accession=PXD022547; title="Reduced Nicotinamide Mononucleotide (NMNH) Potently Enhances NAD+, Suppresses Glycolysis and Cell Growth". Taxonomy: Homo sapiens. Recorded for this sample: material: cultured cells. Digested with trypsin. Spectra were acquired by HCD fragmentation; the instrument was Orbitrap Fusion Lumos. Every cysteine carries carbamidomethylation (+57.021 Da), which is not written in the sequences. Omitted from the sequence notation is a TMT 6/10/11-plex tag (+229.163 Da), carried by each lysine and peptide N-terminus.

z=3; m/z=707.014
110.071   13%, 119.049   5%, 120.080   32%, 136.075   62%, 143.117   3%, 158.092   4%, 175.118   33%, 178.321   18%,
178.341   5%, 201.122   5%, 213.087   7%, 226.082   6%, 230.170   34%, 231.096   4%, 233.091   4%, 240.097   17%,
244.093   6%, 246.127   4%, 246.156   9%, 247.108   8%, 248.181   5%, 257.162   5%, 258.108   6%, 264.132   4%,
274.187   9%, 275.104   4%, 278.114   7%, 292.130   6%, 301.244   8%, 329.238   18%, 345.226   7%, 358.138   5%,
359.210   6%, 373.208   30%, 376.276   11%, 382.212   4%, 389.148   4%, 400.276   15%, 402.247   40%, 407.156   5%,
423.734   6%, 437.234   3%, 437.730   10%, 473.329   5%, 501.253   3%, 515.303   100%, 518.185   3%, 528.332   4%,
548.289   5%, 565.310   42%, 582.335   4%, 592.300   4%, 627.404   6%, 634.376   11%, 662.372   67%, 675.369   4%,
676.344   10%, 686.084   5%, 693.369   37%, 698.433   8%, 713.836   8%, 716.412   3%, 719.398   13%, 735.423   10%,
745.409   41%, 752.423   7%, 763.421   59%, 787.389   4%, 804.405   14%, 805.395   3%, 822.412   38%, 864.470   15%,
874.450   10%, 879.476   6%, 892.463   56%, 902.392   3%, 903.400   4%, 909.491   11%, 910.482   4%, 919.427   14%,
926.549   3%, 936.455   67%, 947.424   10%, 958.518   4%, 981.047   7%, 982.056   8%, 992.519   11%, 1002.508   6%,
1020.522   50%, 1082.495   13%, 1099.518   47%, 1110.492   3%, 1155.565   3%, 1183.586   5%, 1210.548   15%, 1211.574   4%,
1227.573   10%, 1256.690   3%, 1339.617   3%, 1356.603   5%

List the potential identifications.
VADFTEQYNEQYGAVR
Conf.: 0.99

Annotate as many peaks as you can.
515.303 b3
936.455 y8
662.372 b4
136.075 imm. Y
763.421 b5
892.463 b6
1020.522 b7
1099.518 y9
565.310 y5
745.409 b5-H2O
402.247 y4
822.412 y7
693.369 y6
230.170 intact tag
175.118 y1
120.080 imm. F
329.238 b1
240.097 int(EQ-H2O)
1210.548 y10-NH3
400.276 b2
864.470 a6
919.427 y8-NH3
804.405 y7-H2O
1082.495 y9-NH3
634.376 a4
1227.573 y10
874.450 b6-H2O
735.423 a5
676.344 y6-NH3
274.187 y2
301.244 a1
278.114 int(YN)
213.087 int(TE-H2O)
345.226 y3
244.093 int(NE)
292.130 int(QY)
258.108 int(EQ)
226.082 int(NE-H2O)
1002.508 b7-H2O
548.289 y5-NH3
407.156 int(YNE)
257.162 y2-NH3
1183.586 b8
389.148 int(YNE-H2O)
158.092 y1-NH3
231.096 int(TE)
264.132 int(QY-CO)

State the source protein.
RNA-binding protein 4B (RBM4B, Q9BQ04), residues 183 to 198.

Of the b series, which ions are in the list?
b1, b2, b3, b4, b5, b6, b7 and b8.